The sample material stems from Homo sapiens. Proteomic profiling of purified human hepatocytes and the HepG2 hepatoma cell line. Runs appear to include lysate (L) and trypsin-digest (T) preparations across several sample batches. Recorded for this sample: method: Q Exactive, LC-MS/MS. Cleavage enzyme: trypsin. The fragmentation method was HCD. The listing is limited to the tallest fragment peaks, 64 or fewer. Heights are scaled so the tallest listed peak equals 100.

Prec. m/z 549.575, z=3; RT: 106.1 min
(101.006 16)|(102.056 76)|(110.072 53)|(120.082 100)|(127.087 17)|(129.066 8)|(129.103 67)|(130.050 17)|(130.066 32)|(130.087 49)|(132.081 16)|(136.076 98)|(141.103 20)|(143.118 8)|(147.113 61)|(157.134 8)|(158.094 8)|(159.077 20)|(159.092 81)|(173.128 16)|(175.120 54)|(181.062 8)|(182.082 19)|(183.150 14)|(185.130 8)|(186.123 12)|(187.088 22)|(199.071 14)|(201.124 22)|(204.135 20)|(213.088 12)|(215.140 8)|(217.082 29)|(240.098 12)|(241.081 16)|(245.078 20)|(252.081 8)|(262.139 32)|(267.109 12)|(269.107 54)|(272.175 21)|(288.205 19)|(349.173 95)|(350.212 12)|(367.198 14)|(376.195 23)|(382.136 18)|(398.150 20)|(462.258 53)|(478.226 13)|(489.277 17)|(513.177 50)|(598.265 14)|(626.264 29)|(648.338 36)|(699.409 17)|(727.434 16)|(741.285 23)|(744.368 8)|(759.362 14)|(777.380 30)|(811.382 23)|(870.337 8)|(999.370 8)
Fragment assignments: 102.056 Imm-E, 110.072 Imm-H, 129.103 y1-H2O, 130.087 y1-NH3, 147.113 y1, 159.092 Imm-W, 262.139 y2, 269.107 b2, 349.173 y3, 382.136 int HED, 398.150 b3, 462.258 y4, 513.177 b4, 598.265 a5, 626.264 b5, 648.338 y5, 741.285 b6, 777.380 y6, 870.337 b7, 999.370 b8
Candidates, best first:
1. MHEDIN[Deamidated]EEWISDK (near certain)
PTMs: deamidation on N6 | Calculated mass: 1645.6930 Da | Matched intensity: 49%